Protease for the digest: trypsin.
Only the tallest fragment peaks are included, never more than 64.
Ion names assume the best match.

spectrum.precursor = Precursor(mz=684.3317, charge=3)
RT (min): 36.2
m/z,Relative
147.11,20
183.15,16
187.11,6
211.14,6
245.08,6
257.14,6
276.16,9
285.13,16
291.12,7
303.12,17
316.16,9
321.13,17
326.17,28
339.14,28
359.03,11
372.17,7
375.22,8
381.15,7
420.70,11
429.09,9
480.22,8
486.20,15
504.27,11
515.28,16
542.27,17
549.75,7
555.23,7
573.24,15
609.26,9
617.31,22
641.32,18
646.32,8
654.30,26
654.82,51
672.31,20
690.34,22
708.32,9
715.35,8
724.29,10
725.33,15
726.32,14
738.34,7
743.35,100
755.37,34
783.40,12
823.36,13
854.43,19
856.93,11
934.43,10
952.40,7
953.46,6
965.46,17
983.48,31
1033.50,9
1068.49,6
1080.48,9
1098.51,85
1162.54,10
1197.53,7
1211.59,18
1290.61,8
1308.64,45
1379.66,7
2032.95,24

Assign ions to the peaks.
* 147.11 = y1+ +K
* 276.16 = y2+ +E
* 375.22 = y3+ +V
* 504.27 = y4+ +E
* 641.32 = y5+ +H
* 755.37 = y6+ +N
* 854.43 = y7+ +V
* 983.48 = y8+ +E
* 1098.51 = y9+ +D
* 549.75 = y9++
* 1211.59 = y10+ +I
* 1308.64 = y11+ +P
* 654.82 = y11++
* 690.34 = y12++ +A
* 783.40 = y14++ +SV
* 856.93 = y15++ +F
* 617.31 = y16+++ +H
* 646.32 = y17+++ +S
* 339.14 = b3+ +NSH
* 573.24 = b5+ +FS
* 672.31 = b6+ +V
* 743.35 = b7+ +A
* 420.70 = b8++ +P
* 738.34 = y6-NH3+
* 965.46 = y8-H2O+
* 321.13 = b3-H2O+
* 555.23 = b5-H2O+
* 654.30 = b6-H2O+
* 725.33 = b7-H2O+
* 726.32 = b7-NH3+
* 715.35 = a7+
* 183.15 = internal-PI-CO
* 187.11 = internal-SV
* 211.14 = internal-PI
* 245.08 = internal-DE
* 257.14 = internal-HF-CO
* 285.13 = internal-HF
* 326.17 = internal-PID
* 372.17 = internal-SHF
* 381.15 = internal-NHE
* 480.22 = internal-EVNH

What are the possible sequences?
NSHFSVAPIDEVNHEVEK
Confidence: high